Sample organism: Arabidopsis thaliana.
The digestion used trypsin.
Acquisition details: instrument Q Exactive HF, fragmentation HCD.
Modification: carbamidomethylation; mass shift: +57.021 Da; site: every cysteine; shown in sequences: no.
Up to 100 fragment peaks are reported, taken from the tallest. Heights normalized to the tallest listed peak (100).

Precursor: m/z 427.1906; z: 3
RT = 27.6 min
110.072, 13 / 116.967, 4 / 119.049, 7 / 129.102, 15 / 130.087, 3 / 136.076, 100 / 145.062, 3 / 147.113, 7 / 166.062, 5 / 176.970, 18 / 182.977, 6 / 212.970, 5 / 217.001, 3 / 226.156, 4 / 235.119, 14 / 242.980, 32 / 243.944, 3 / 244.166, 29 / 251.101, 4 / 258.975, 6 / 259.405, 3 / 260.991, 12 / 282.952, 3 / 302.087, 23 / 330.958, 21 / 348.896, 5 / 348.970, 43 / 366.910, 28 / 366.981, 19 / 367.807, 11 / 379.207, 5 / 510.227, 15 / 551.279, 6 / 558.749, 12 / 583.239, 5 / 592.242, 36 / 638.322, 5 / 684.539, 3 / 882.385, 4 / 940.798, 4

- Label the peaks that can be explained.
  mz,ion
147.11,y1 +K
244.17,y2 +P
551.28,y5 +GSY
638.32,y6 +S
882.39,y8 +ED
510.23,y9^2 +H
558.75,y10^2 +P
129.10,y1-18
130.09,y1-17
226.16,y2-18
110.07,imm. H
136.08,imm. Y

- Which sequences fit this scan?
  YPHEDSGSYPK
Confidence: 0.99
Lower-ranked matches: none

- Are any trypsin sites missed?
  No.

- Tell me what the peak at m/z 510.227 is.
  For m/z 510.227, the assignment is y9^2: the last 9 residues (HEDSGSYPK), charge 2+.